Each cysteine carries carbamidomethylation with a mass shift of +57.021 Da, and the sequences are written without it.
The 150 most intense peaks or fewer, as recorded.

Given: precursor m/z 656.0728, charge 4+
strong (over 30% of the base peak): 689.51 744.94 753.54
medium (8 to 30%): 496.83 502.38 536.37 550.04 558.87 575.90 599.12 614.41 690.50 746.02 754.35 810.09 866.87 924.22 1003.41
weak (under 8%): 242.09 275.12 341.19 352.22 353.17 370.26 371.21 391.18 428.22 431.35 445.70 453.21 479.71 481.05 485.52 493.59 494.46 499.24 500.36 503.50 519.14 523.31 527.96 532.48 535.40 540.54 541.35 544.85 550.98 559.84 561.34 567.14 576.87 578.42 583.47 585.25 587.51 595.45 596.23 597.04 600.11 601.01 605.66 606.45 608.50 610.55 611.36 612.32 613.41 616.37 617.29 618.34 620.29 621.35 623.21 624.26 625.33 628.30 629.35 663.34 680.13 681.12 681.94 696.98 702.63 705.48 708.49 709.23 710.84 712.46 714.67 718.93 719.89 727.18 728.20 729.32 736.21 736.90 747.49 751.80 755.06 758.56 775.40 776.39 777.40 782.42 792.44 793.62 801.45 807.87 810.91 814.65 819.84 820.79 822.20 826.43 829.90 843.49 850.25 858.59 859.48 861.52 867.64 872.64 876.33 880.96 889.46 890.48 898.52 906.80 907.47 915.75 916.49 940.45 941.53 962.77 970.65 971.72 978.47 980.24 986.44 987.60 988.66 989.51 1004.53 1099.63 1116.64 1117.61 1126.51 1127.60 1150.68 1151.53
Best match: KLQEFENNLQNLSSDNDLEDKK
Estimated confidence: confident
PTMs: none | Formula: C110H177N31O43 | Calculated mass: 2620.2617 Da | Precursor error: +0.2 ppm | Explained intensity: 43% | Bonds covered: 10 of 21 | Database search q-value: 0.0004 | Protein's organism: Mesomycoplasma hyopneumoniae | Order taken from the database: K1-Q3, F5-E6, N11-L12, S13-L18, E19-D20
What each peak is: y2 = 275.12, b3 = 370.26, b4 = 499.24, b4 iso1 = 500.36, b8^2 = 502.38, y4 = 519.14, b9^2 = 558.87, y10^2 = 575.90, y5-18 = 614.41, y12^2 = 689.51, y13^2 = 753.54, b6 = 775.40, b6 iso1 = 776.39, y14^2 = 810.09, y15^2 = 866.87, b7 = 889.46, b7 iso1 = 890.48, y16^2 = 924.22, b8 = 1003.41, b8 iso1 = 1004.53, y19^2 = 1126.51

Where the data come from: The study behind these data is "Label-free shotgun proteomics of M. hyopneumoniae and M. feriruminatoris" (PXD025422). Organisms in this study: Mesomycoplasma hyopneumoniae 232 and Mycoplasma feriruminatoris. Washed cell pellets lysed in urea or SDS (FASP) buffer, reduced, alkylated, digested with Lys-C then trypsin, C18 desalted; nanoLC C18 120 min gradient on LTQ-Orbitrap Velos Pro, positive DDA top-20 CID. Conditions of this sample: strain: 232; material: cells; medium: Hayflick medium without glucose with 0.5% sodium pyruvate; time: 48 h growth. The sample was digested using trypsin. Which instrument and fragmentation? LTQ Orbitrap Velos and CID. Fragments were measured at unit resolution, so match them within 0.5 m/z.